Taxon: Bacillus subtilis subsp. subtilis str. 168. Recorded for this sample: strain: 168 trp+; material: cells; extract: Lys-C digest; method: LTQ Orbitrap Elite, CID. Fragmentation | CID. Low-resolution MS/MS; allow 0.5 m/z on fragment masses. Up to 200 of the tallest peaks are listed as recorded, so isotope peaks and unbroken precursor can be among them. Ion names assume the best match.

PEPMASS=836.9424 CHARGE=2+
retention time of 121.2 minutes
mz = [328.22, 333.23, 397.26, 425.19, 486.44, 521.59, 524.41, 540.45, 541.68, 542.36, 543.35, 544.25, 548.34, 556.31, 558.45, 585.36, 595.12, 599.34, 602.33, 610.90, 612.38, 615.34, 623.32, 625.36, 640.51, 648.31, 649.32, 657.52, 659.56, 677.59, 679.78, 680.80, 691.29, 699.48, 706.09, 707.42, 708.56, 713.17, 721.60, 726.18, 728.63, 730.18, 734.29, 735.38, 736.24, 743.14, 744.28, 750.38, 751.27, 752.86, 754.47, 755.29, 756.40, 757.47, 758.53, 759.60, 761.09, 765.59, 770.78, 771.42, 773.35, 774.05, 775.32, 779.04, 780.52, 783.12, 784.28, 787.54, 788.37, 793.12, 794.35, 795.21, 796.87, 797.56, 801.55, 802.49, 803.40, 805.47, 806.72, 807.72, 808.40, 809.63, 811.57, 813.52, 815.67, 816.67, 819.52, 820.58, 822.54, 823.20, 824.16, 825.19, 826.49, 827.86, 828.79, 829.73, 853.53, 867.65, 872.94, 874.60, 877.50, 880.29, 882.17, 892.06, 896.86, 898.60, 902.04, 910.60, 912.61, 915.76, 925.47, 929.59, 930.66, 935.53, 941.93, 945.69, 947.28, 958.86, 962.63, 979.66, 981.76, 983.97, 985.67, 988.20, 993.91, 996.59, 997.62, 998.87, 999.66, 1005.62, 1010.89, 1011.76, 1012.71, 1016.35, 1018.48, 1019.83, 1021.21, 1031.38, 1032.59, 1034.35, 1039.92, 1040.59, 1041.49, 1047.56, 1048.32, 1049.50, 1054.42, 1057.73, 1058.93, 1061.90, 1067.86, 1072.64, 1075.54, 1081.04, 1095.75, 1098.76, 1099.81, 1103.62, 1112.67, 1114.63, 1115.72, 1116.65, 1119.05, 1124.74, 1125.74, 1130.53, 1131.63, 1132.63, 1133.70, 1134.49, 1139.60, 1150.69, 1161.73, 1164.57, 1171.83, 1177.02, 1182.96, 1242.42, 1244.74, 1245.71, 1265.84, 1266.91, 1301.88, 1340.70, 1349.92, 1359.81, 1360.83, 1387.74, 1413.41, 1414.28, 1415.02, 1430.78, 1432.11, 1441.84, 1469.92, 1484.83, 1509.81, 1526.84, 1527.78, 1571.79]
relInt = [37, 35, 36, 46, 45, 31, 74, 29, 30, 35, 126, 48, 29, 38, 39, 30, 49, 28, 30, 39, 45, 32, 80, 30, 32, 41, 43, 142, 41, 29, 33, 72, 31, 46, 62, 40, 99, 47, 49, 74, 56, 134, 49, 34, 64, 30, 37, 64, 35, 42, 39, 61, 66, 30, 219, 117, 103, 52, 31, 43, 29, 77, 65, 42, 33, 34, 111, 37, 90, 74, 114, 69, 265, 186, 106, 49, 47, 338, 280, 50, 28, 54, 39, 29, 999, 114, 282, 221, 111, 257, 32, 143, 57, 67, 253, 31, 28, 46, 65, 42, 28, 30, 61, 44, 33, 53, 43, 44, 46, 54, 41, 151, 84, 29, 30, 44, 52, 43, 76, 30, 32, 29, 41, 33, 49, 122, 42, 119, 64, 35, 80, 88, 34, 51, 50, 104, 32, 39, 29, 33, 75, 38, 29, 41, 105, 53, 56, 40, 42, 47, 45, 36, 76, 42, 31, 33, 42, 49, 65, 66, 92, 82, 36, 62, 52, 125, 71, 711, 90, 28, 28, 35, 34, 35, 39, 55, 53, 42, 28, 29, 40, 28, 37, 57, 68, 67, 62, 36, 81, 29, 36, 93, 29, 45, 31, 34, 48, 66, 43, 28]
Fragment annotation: y2 at 333.23 | y4 at 543.35 | y4 M+1 at 544.25 | y5 at 657.52 | y11^2 at 730.18 | y6 at 758.53 | y6 M+1 at 759.60 | parent-17^2 at 828.79 | y7 at 929.59 | y7 M+1 at 930.66 | y8 at 1115.72 | y8 M+1 at 1116.65 | b9 at 1130.53 | b9 M+1 at 1131.63 | y9 at 1244.74 | b11 at 1340.70 | y10 at 1359.81 | y10 M+1 at 1360.83 | b12-17 at 1509.81 | b12 at 1526.84 | b12 M+1 at 1527.78
Candidate: TIVDEWK(+43.01)TNPLWK
Chance of being right: 90%
Modifications: carbamylation on K7
Molecular formula: C78H117N19O22
Calculated monoisotopic mass: 1671.8621 Da
Error: +4.9 ppm
Share of listed intensity explained: 15%
Protein: Fe(3+)-citrate-binding protein YfmC (yfmC, O34348)
Residues: 262-274
Species: Bacillus subtilis
Order not fixed by the main ion series: T1-I2, P10-L11